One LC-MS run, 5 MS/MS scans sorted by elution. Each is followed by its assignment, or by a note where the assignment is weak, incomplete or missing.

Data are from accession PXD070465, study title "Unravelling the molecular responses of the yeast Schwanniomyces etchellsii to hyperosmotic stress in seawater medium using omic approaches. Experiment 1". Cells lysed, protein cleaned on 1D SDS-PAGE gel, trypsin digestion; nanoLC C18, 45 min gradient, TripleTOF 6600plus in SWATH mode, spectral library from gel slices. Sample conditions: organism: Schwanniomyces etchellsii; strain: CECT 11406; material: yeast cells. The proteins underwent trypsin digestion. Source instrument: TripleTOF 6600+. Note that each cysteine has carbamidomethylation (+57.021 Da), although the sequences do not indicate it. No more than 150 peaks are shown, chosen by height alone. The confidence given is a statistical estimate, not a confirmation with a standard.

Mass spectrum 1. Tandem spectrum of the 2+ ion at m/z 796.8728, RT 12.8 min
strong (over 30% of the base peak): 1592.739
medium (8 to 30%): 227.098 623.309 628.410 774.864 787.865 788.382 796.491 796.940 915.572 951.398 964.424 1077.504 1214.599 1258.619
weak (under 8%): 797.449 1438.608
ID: TGYGHIAITCDDAAK
Conf.: toss-up
Alternative assignments: none
Fragment assignments:
787.865,p-H2O++
964.424,y9+
1077.504,y10+
1214.599,y11+
1592.739,p+

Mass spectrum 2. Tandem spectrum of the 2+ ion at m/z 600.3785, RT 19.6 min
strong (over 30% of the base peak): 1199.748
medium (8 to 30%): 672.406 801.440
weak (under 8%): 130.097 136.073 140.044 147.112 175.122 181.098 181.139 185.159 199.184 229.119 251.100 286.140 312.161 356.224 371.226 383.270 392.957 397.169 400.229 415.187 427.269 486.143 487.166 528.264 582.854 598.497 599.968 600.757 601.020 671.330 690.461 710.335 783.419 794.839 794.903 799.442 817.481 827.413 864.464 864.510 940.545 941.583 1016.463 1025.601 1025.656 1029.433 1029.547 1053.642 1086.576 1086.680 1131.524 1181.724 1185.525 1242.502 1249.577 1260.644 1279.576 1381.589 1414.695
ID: LIRPPIYSLK
Conf.: very likely
Alternative assignments: none
Fragment assignments:
136.073,imm(Y)
147.112,y1+
199.184,a2+
383.270,b3+
427.269,b7++
690.461,b6+
817.481,y7+
940.545,b8+
1053.642,b9+
1086.680,y9+
1199.748,p+
Likely interfering peptide: IGDIEPSTLVR, 2+, precursor 600.33. Ions: b3+ 286.140, b5+ 528.264, y6+ 672.406, y7+ 801.440, y9+ 1029.547, y10+ 1086.576

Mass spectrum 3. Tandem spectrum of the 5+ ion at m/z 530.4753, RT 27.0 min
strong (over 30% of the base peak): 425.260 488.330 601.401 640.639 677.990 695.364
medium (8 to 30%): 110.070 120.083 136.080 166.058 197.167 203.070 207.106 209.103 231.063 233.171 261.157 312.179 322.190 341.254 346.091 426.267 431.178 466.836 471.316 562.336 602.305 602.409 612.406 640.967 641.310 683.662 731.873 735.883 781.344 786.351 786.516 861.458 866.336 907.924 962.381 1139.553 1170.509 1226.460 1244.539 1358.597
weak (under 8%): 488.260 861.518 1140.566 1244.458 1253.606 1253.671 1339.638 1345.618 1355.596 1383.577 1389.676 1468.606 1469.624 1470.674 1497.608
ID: KVLFLEDDDLAHIYDGELHIHR
Conf.: very likely
Alternative assignments: none
Fragment assignments:
110.070,imm(H)
120.083,imm(F)
209.103,int. AH
261.157,int. LF
312.179,y2+
341.254,b3+
425.260,y3+
426.267,y3+ isotope
488.330,b4+
601.401,b5+
602.409,b5+ isotope
695.364,y11++
861.458,y7+
1139.553,y9+
1140.566,y9+ isotope
1389.676,y11+

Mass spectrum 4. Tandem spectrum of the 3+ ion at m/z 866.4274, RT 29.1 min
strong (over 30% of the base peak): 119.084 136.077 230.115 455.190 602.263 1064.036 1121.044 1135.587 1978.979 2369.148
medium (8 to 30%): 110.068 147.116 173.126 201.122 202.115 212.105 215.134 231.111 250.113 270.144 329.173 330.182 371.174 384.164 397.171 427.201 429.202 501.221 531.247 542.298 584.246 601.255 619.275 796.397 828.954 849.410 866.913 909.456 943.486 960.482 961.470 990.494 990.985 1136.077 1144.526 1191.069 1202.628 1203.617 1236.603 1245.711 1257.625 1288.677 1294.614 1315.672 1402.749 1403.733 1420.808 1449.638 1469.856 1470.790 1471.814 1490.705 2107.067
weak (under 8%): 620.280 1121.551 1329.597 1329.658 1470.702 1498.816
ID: TQGANFYADNLSIELHGDEYVLK
Conf.: very likely
Alternative assignments: none
Fragment assignments:
136.077,imm(Y)
147.116,y1+
202.115,a2+
212.105,b2-H2O+
230.115,b2+
455.190,b5-NH3+
602.263,b6-NH3+
619.275,b6+
620.280,b6+ isotope
960.482,y8+
1202.628,y10+
1315.672,y11+
1402.749,y12+
1978.979,y17+

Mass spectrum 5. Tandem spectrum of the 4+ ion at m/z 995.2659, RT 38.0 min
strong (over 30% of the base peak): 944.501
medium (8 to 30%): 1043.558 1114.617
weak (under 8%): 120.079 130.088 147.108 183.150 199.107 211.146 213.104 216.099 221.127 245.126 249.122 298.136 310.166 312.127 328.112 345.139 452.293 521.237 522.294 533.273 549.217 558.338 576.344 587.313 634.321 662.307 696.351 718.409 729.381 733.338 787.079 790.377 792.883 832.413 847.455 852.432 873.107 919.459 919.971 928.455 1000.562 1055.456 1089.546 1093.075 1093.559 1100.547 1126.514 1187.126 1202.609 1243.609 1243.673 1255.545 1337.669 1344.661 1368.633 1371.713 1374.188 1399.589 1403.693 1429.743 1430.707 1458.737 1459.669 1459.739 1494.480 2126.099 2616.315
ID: TFPIQLDEGVTDSKATEIASVLGFSQEAVPEAASTIQK
Conf.: very likely
Alternative assignments: none
Fragment assignments:
120.079,imm(F)
130.088,y1-NH3+
183.150,int. PI-CO
211.146,int. PI
216.099,int. SQ
221.127,a2+
249.122,b2+
345.139,int. SQE
522.294,y10++
576.344,y5+
587.313,b5+
718.409,y7+
847.455,y8+
852.432,b16++
944.501,y9+
1043.558,y10+
1093.075,b21-H2O++
1093.559,y32+++
1100.547,b10+
1114.617,y11+
1187.126,b23++
1243.673,y12+
1371.713,y13+
1403.693,b13+
1430.707,y28-H2O++
1458.737,y14+
1459.739,y14+ isotope